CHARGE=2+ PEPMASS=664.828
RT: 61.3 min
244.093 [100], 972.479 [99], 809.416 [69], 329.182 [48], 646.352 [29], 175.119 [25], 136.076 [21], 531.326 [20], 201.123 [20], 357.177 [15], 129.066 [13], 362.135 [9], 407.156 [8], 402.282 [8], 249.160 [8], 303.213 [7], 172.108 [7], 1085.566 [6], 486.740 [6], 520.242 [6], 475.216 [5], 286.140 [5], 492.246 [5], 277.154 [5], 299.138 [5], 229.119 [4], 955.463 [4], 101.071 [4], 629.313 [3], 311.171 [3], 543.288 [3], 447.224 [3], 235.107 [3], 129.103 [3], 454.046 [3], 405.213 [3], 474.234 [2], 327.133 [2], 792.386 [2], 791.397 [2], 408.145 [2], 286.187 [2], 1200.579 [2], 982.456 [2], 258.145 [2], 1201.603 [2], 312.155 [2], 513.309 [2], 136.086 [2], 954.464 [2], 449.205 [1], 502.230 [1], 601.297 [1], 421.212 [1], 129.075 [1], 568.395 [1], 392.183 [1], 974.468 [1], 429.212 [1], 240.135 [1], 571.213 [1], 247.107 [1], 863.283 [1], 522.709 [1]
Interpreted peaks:
101.071	a2
129.066	b2
136.076	immonium Y
175.119	y1
201.123	internal DI-CO
229.119	internal DI
244.093	b3
249.160	internal IY-CO
277.154	internal IY
286.140	internal GDI
286.187	y2-NH3
299.138	internal YY-CO
303.213	y2
327.133	internal YY
329.182	a4
357.177	b4
392.183	internal DIY
402.282	y3
405.213	y6^2+
449.205	internal GDIY
486.740	y7^2+
492.246	a5
502.230	b5-H2O
513.309	y4-H2O
520.242	b5
531.326	y4
543.288	y8^2+
629.313	y10^2+
646.352	y5
792.386	y6-NH3
809.416	y6
954.464	y7-H2O
972.479	y7
1085.566	y8
1200.579	y9
Matches: {"AGDIYYDEVKR": 0.99}
Modifications: none
Formula: C59H89N15O20
Calculated mass: 1327.6408 Da
Bond coverage: 10 of 10
Protein's organism: Leishmania tarentolae
Observed mass: 1327.641 Da
Order not fixed by the main ion series: none

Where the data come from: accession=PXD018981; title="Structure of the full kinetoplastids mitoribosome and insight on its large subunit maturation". The study covers Leishmania tarentolae and Trypanosoma cruzi cruzi. The enzyme used for digestion was trypsin. Measurements were performed with Q Exactive as the instrument.